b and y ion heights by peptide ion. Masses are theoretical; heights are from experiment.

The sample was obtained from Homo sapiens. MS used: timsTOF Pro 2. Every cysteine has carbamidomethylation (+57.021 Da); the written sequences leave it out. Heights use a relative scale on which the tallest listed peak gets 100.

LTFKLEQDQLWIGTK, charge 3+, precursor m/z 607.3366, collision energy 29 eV
305.182 Th / 100.0 [y3]
359.218 Th / 33.0 [y6^2]
603.386 Th / 37.5 [b5]
604.345 Th / 83.1 [y5]
608.832 Th / 77.7 [b10^2]
609.312 Th / 95.6 [y10^2]
717.429 Th / 47.3 [y6]
729.901 Th / 79.4 [y12^2]
732.429 Th / 81.2 [b6]
803.435 Th / 89.3 [y13^2]
845.488 Th / 66.1 [y7]
853.959 Th / 75.0 [y14^2]
860.488 Th / 62.5 [b7]
960.515 Th / 40.2 [y8]
1088.573 Th / 69.6 [y9]
1330.700 Th / 27.7 [y11]
1572.842 Th / 8.0 [b13]

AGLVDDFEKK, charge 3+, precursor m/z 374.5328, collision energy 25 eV
275.208 Th / 51.6 [y2]
391.190 Th / 71.8 [y6^2]
551.319 Th / 44.4 [y4]
666.346 Th / 81.4 [y5]
781.373 Th / 100.0 [y6]
880.441 Th / 62.9 [y7]

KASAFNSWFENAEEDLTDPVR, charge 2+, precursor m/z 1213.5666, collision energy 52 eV
371.240 Th / 100.0 [y3]
587.315 Th / 48.1 [y5]
619.320 Th / 83.6 [b6]
700.399 Th / 77.9 [y6]
706.352 Th / 33.6 [b7]
815.426 Th / 54.8 [y7]
892.431 Th / 61.5 [b8]
944.468 Th / 23.1 [y8]
1039.500 Th / 59.6 [b9]
1073.511 Th / 50.0 [y9]
1168.542 Th / 47.1 [b10]
1258.591 Th / 70.2 [y11]
1387.634 Th / 54.8 [y12]
1482.665 Th / 28.9 [b13]
1534.702 Th / 46.1 [y13]

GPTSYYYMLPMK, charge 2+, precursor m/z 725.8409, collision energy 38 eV
256.129 Th / 18.5 [b3]
278.153 Th / 25.1 [y2]
343.161 Th / 29.3 [b4]
375.206 Th / 100.0 [y3]
488.290 Th / 29.3 [y4]
506.225 Th / 30.0 [b5]
619.331 Th / 40.8 [y5]
669.288 Th / 15.3 [b6]
782.394 Th / 97.2 [y6]
832.351 Th / 18.8 [b7]
945.457 Th / 78.4 [y7]
963.392 Th / 15.7 [b8]
1076.476 Th / 20.2 [b9]
1108.521 Th / 33.8 [y8]
1195.553 Th / 39.4 [y9]
1296.600 Th / 18.5 [y10]
1304.569 Th / 18.5 [b11]